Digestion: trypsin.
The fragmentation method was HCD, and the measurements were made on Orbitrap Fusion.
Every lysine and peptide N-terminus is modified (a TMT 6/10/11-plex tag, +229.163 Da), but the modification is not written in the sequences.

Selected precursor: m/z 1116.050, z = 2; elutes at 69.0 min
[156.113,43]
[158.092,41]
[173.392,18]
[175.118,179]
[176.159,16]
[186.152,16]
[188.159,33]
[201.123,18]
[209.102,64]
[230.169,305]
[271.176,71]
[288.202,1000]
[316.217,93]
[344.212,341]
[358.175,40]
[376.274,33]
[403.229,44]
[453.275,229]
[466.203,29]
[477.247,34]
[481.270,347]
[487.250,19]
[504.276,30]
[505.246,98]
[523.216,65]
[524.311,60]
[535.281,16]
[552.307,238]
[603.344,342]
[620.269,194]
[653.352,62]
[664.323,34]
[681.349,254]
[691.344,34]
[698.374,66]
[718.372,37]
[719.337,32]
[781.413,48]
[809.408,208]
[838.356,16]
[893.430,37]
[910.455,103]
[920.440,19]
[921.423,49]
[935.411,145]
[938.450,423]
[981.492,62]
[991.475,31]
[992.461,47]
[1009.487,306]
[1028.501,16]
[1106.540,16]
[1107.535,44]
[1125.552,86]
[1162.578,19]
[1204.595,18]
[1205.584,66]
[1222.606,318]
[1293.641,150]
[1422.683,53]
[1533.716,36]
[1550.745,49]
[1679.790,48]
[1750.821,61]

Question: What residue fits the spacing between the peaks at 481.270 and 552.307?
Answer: Delta = 71.037; match: alanine (A) (residue mass 71.037).

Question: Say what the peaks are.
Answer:
y1-NH3	158.09
y1	175.12
VT internal	201.12
HA internal	209.10
tag ion	230.17
y2-NH3	271.18
y2	288.20
a1	316.22
b1	344.21
PPY internal	358.18
y3	403.23
a2	453.28
HAEQ internal	466.20
b2	481.27
y4-NH3	487.25
y4	504.28
PPYF internal	505.25
PYFD internal	523.22
a3	524.31
b3-NH3	535.28
b3	552.31
y5	603.34
PPYFD internal	620.27
a4	653.35
b4-NH3	664.32
b4	681.35
y6	718.37
PPYFDV internal	719.34
a5	781.41
b5	809.41
a6	910.46
b6-H2O	920.44
b6-NH3	921.42
b6	938.45
a7	981.49
b7-H2O	991.48
b7-NH3	992.46
b7	1009.49
y8	1028.50
b8	1106.54
parent-NH3^2	1107.54
y9	1125.55
y10-H2O	1204.60
y10-NH3	1205.58
y10	1222.61
y11	1293.64
y12	1422.68
y13-NH3	1533.72
y13	1550.75
y14	1679.79
y15	1750.82

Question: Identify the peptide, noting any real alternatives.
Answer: NHAEQEAPPYFDVTDLR
Conf.: 99%

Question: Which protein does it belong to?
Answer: FI23916p1 (13506, Q9W259), residues 62 to 78; number of other genes with the same peptide: 1.

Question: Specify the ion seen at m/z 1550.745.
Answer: m/z 1550.745, ion y13, the last 13 residues (QEAPPYFDVTDLR), charge 1+.

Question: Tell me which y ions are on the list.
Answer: y1, y2, y3, y4, y5, y6, y8, y9, y10, y11, y12, y13, y14 and y15.

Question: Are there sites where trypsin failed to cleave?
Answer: No, none.